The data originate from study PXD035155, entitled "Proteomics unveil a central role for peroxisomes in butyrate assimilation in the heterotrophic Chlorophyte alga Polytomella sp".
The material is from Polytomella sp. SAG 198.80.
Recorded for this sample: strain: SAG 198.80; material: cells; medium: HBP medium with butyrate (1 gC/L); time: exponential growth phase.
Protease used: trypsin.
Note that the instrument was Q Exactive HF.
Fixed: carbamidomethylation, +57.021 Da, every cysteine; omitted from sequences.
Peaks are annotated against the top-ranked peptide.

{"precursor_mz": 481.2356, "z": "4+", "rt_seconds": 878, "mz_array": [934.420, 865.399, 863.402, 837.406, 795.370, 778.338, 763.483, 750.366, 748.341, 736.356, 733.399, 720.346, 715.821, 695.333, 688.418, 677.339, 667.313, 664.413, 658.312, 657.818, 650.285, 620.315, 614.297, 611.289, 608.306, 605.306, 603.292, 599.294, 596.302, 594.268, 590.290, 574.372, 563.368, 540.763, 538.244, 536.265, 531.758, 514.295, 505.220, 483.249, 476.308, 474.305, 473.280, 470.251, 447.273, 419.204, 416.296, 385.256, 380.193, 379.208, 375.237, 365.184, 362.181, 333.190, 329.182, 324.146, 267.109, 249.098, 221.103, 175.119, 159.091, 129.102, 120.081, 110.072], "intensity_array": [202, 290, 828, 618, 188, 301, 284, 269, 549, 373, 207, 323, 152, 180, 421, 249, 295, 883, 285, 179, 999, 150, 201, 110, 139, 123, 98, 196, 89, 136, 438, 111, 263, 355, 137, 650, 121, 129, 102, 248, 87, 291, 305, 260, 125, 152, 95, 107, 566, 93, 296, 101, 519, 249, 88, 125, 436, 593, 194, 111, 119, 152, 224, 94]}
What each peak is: y6 837.406; b2-H2O 249.098; b3 380.193; b3-H2O 362.181; b5-H2O 590.290; b2 267.109; y5 736.356; y8^2 540.763; y3 470.251; b6-H2O 677.339; y2 333.190; y7^2 483.249; F immonium 120.081; y9^2 614.297; y4 599.294; b13^2 795.370; b6 695.333; y10^2 657.818; y6^2 419.204; y1-H2O 129.102; b5 608.306; y8-H2O^2 531.758; W immonium 159.091; H immonium 110.072
Likeliest peptide: EHLIDSFDKTHEHWK
Assignment confidence: 0.99
PTMs: none
Molecular formula: C87H124N24O26
Calculated mass: 1920.9119 Da
Precursor mass error: +0.7 ppm
From protein: Alpha-1,4 glucan phosphorylase (PPAR00522_LOCUS10682, A0A7S0V133)
Residues: 95-109
Observed mass: 1920.913 Da
Stretches of unproven order: E1-H2, I4-D5, W14-K15